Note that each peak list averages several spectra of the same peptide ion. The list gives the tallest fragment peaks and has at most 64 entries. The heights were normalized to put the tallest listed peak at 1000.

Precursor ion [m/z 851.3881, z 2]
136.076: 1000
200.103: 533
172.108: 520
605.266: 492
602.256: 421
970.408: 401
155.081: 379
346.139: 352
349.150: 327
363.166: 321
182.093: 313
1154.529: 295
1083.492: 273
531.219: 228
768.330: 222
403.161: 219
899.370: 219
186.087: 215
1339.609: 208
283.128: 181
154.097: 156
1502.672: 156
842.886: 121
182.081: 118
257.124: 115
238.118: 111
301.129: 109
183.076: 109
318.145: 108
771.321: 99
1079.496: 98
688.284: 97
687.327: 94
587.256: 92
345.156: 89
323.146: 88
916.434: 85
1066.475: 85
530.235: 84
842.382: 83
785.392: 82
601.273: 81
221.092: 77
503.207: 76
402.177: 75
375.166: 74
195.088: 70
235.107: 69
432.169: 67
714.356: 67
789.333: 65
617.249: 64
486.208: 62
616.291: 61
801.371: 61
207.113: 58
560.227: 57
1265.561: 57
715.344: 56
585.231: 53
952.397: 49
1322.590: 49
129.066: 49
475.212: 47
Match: QAYGQALAMYHGQTY
Certainty: very high
Modified residues: none
Formula: C76H108N20O23S
Monoisotopic mass: 1700.7617 Da
Explained intensity: 85%
Backbone bonds with an ion: 10 of 14
Order not fixed by the main ion series: Q1-A2, G4-Q5, H11-Q13
Fragment assignments: {"136.076": "immonium Y", "200.103": "b2", "172.108": "a2", "605.266": "y5", "602.256": "b6-17", "970.408": "y8", "346.139": "b3-17", "349.150": "int(YGQ)", "363.166": "b3", "182.093": "b2-18", "1154.529": "y10", "1083.492": "y9", "531.219": "b5-17", "768.330": "y6", "403.161": "b4-17", "899.370": "y7", "186.087": "int(GQ)", "1339.609": "y12", "283.128": "y2", "1502.672": "y13", "842.886": "p-18^2+ iso1", "182.081": "y1", "257.124": "int(GQA)", "301.129": "int(YH)", "183.076": "b2-17", "1079.496": "b10-18", "587.256": "y5-18", "345.156": "b3-18", "323.146": "int(HGQ)", "916.434": "b9-18", "1066.475": "y9-17", "530.235": "b5-18", "842.382": "p-18^2+", "785.392": "b8-18", "601.273": "b6-18", "221.092": "int(YG)", "503.207": "int(AMYH)", "402.177": "b4-18", "195.088": "int(HG)", "235.107": "int(AY)", "432.169": "int(MYH)", "714.356": "b7-18", "486.208": "int(YHGQ)", "207.113": "int(AY-28)", "1265.561": "y11-17", "715.344": "b7-17", "952.397": "y8-18", "1322.590": "y12-17"}

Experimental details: Taxonomy: Escherichia coli. These are HCD spectra.